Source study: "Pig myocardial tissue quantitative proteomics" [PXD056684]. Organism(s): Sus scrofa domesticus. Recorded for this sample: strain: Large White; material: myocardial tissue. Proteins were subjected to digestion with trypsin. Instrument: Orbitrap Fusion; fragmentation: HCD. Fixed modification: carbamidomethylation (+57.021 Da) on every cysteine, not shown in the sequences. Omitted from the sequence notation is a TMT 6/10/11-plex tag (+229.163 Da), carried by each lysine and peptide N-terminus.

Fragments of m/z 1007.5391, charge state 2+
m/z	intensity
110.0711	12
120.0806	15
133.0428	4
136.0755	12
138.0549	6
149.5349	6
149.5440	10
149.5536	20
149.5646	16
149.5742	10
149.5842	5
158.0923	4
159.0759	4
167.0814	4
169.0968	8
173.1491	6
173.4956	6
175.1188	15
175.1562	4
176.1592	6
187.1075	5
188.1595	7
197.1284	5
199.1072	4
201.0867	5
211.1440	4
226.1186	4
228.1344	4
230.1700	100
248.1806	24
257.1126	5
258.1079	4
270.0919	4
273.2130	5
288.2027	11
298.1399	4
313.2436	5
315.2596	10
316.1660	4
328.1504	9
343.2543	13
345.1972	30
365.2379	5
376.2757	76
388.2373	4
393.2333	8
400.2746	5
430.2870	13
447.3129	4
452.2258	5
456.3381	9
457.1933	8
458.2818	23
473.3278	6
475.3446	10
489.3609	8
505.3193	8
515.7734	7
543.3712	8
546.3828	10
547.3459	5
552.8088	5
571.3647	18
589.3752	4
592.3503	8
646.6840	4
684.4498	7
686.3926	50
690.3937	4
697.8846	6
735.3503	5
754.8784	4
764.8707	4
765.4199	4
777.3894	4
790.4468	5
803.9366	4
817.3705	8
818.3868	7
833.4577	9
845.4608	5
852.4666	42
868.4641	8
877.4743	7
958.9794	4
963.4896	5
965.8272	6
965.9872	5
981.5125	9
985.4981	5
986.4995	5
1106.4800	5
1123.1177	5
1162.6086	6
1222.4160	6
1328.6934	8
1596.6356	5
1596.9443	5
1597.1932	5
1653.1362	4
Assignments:
mz,ion
120.08,Imm-F
136.08,Imm-Y
230.17,cleaved tag
345.20,b1
376.28,y1
430.29,a2
458.28,b2
505.32,y2
543.37,a3
571.36,b3
592.35,y3
686.39,b4
833.46,b5
852.47,y5
963.49,y6-18
981.51,y6
1162.61,b8
1328.69,y9
ID: DLLN[Deamidated]FSLEPYSEK
Match confidence: high, 99%
PTMs: deamidation on N4 | Calculated mass: 2013.0712 Da | Source protein: Protein-glutamine gamma-glutamyltransferase 2 (TGM2, A0A0B8RZZ6) | Location: 528-540 | Protein's organism: Sus scrofa | Precursor neutral mass: 2013.064 Da | Residues the ladder does not order: S6-L7, P9-Y10